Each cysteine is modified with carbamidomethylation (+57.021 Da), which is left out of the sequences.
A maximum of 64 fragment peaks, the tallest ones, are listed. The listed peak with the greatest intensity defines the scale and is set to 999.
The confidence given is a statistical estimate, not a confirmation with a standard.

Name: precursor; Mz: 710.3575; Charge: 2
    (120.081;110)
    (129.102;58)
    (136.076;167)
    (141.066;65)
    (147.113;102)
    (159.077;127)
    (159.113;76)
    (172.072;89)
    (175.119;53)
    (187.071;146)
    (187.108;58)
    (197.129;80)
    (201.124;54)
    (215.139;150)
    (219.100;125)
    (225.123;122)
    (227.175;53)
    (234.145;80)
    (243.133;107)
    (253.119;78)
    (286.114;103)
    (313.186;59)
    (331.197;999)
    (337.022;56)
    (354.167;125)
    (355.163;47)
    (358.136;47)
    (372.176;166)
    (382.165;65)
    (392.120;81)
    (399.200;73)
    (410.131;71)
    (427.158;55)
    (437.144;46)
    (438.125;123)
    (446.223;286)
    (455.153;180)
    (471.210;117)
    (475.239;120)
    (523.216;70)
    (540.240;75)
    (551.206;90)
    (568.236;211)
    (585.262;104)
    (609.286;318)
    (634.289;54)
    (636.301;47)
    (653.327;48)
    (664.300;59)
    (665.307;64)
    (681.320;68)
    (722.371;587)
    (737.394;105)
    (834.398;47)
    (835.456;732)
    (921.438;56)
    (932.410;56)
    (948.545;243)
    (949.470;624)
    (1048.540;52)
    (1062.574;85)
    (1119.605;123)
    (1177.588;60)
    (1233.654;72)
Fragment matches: y(1) +K 147.113 | y(2) +S 234.145 | y(3) +P 331.197 | y(4) +D 446.223 | y(5) +Y 609.286 | y(6) +L 722.371 | y(7) +I 835.456 | y(8) +I 948.545 | y(9) +N 1062.574 | y(10) +G 1119.605 | y(11) +N 1233.654 | b(2) +GE 187.071 | b(4) +NG 358.136 | b(6) +NI 585.262 | y(1)-H2O 129.102 | y(3)-H2O 313.186 | b(5)-NH3 455.153 | b(6)-NH3 568.236 | b(7)-NH3 681.320 | a(2) 159.077 | NG internal 172.072 | II internal 227.175 | NGN internal 286.114 | NGNI internal 399.200 | imm(Y) 136.076
Proposed peptide: GENGNIILYDPSK
ID confidence: very strong, 99%
Alternative assignments: none
Modifications: none; Calculated mass: 1418.7042 Da; Error: -2.6 ppm; Bonds covered: 11 of 12; Order not fixed by the main ion series: G1-E2

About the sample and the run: The sample was sourced from Homo sapiens. For these spectra the fragmentation method was HCD.